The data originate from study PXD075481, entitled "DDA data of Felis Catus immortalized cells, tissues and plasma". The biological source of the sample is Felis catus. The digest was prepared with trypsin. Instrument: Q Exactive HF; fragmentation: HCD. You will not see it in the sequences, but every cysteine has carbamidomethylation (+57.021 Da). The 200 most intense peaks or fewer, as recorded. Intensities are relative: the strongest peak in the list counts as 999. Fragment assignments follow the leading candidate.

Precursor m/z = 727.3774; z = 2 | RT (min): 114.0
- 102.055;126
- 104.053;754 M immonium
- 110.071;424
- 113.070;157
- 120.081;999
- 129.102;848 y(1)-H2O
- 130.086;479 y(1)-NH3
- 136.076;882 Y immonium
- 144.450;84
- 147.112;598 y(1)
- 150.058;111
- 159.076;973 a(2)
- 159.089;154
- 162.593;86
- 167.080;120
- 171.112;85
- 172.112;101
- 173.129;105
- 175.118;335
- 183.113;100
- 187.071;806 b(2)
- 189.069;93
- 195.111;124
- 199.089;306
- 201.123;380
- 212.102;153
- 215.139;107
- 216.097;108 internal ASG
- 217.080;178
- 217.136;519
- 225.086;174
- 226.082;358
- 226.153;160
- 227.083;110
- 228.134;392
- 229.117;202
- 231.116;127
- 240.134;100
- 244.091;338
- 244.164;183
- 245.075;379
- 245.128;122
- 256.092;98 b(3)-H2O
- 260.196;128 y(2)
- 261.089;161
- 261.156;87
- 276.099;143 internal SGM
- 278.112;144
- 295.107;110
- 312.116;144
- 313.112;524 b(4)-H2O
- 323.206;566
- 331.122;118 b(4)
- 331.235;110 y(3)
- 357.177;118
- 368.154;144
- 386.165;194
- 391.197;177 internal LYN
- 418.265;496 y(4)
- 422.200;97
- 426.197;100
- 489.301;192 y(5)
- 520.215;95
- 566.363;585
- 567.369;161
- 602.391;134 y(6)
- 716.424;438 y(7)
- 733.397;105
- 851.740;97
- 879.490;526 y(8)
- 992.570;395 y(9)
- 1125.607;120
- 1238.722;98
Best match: DASGMLYNLASAIK
Posterior probability: 0.99
Mods: none | Molecular formula: C63H104N16O21S | Monoisotopic mass: 1452.7283 Da | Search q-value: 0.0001 | Protein: non-specific serine/threonine protein kinase (DCLK1, A0ABI7ZA25) | Residues: 488-501 | Species: Felis catus | Precursor neutral mass: 1452.740 Da